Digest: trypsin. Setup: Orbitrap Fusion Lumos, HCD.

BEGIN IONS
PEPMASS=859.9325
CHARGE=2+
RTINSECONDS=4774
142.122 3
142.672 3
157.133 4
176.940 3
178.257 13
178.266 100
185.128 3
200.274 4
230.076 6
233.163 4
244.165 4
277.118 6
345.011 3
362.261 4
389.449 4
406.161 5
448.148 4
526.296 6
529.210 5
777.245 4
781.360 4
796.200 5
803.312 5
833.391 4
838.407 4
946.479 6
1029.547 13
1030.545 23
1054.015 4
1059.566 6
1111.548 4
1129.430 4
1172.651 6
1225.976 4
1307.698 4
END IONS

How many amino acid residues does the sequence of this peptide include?
Length: 15 residues.

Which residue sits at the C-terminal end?
Lysine (K)

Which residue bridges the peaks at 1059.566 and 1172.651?
With a residue mass of 113.084, leucine or isoleucine (L/I) matches the gap of 113.085.

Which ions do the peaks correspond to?
244.165 [y2]; 526.296 [y5]; 833.391 [y7]; 946.479 [y8]; 1059.566 [y9]; 1172.651 [y10]; 230.076 [b2]; 448.148 [b4]; 529.210 [b5-18]

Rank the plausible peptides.
DNMSVILIC[+57.0215]FPNAPK 0.99